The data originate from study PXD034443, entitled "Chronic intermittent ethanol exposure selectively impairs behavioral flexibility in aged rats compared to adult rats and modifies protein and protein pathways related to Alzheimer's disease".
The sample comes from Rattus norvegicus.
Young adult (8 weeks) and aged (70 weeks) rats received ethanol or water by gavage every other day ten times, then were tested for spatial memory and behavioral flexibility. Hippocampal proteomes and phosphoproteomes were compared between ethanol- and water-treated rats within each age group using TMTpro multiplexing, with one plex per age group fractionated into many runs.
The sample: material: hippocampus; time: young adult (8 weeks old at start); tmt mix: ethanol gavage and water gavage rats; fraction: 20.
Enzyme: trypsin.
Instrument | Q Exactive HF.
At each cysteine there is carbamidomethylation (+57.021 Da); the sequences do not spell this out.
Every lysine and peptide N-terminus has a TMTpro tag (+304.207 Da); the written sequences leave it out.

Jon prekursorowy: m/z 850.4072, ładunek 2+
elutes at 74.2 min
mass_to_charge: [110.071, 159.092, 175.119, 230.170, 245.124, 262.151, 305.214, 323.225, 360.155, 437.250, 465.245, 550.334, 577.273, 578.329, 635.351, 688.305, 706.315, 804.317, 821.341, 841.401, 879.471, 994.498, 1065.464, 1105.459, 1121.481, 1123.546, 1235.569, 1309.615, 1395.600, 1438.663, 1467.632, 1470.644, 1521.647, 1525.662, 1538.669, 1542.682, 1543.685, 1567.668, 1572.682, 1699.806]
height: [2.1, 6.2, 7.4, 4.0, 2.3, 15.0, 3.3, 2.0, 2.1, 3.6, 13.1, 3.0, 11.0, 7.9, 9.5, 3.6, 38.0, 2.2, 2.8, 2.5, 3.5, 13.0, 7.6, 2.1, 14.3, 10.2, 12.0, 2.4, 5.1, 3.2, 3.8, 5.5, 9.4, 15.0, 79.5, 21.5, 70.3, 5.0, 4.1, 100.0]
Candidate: CLGPFDEWESR (almost certain, 99%)
Modified residues: only the fixed ones | Elemental formula: C69[13C]7H111N17[15N]2O23S | Precursor mass error: +0.1 ppm | Share of listed intensity explained: 54% | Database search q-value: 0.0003 | Protein: Glycogen debranching enzyme (Agl, A6HVA9) | Taxon: Rattus norvegicus | Neutral mass: 1698.800 Da
Fragment matches: 1699.806 prec, 706.315 y5, 262.151 y2, 465.245 b1, 994.498 b6, 1235.569 y10, 577.273 y4, 1123.546 b7, 635.351 b3, 578.329 b2, 1065.464 y8, 175.119 y1, 159.092 immonium W, 688.305 y5-H2O, 437.250 a1, 879.471 b5, 305.214 tag ion, 1438.663 b9, 550.334 a2, 821.341 y6, 841.401 prec-H2O++, 1309.615 b8, 245.124 y2-NH3, 804.317 y6-NH3, 360.155 internal PFD, 1105.459 y9-NH3